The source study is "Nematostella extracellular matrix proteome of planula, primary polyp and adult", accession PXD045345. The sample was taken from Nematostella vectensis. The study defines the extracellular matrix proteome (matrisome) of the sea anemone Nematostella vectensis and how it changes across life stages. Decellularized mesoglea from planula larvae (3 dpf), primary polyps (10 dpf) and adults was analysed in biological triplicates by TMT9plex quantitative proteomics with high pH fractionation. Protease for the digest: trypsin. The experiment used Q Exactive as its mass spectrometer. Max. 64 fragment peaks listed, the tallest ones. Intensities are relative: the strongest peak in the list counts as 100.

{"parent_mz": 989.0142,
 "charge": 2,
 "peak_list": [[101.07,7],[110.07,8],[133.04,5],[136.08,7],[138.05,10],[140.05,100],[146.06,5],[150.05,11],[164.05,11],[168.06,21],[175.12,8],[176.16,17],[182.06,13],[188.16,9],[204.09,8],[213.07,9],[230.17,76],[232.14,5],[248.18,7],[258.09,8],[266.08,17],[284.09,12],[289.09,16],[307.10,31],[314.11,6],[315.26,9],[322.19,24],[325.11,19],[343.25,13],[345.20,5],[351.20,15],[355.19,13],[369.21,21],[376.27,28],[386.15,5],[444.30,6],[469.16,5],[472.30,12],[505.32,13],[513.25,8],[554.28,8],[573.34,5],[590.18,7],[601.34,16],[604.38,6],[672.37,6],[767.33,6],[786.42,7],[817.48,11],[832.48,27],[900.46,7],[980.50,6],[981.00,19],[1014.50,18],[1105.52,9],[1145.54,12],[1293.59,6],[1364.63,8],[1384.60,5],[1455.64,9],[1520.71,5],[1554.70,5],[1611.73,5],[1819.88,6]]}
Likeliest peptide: [+229.1629]-LEEANNNMPMVEK[+229.1629] - firm
Modified residues: a TMT 6/10/11-plex tag on the N-terminus and a TMT 6/10/11-plex tag on K13
Formula: C78[13C]8H143N19[15N]2O27S2
Explained intensity: 32%
Explained peaks: cleaved tag at 230.17, y1 at 376.27, y5 at 832.48, b7 at 1014.50, b3 at 601.34, y2 at 505.32, b1 at 343.25, b2 at 472.30, b8 at 1145.54, a1 at 315.26, b6 at 900.46, b5 at 786.42, b4 at 672.37, y3 at 604.38, parent-NH3++ at 980.50, a2 at 444.30, a3 at 573.34